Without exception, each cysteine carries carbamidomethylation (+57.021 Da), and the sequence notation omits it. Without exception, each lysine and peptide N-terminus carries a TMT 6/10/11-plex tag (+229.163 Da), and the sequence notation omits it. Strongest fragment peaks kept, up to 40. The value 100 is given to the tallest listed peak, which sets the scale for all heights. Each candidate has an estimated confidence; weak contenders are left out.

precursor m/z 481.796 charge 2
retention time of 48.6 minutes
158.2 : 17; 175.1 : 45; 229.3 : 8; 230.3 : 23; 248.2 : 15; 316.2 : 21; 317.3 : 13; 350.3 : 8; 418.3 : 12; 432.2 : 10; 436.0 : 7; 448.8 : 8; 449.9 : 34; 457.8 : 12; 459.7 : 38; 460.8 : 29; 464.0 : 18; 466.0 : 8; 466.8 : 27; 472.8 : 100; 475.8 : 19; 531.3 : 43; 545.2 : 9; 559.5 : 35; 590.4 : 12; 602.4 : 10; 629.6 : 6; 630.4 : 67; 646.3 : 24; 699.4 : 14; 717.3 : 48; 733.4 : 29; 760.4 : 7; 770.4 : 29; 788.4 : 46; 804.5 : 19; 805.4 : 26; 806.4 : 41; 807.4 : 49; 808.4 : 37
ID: STLVSAR
Assignment confidence: almost certain
Other candidates: none in contention
PTMs: only the fixed ones; Formula: C38[13C]4H76N11[15N]O13; Intensity explained: 50%; Protein match: CCR4-NOT transcription complex subunit 3 (PAPYR_9958, A0ABQ8UAW5); Species: Paratrimastix pyriformis; Stretches of unproven order: none
Peak identities: 158.2 -> y1-NH3 | 175.1 -> y1 | 229.3 -> y2-NH3 | 316.2 -> y3-NH3 | 418.3 -> b2 | 432.2 -> y4 | 472.8 -> parent-H2O^2 | 531.3 -> b3 | 545.2 -> y5 | 602.4 -> a4 | 630.4 -> b4 | 646.3 -> y6 | 699.4 -> b5-H2O | 717.3 -> b5 | 760.4 -> a6 | 770.4 -> b6-H2O | 788.4 -> b6

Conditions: Sample from Paratrimastix pyriformis. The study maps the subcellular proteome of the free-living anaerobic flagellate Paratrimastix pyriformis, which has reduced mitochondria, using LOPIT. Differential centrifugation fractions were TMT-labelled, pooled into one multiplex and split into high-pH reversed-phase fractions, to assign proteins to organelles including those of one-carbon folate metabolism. Recorded for this sample: material: cells; tmt channels: differential centrifugation subcellular fractions (LOPIT). The sample was digested using trypsin. Acquisition details: instrument Orbitrap Fusion, fragmentation CID. The fragment scans are low resolution (about ±0.5 m/z).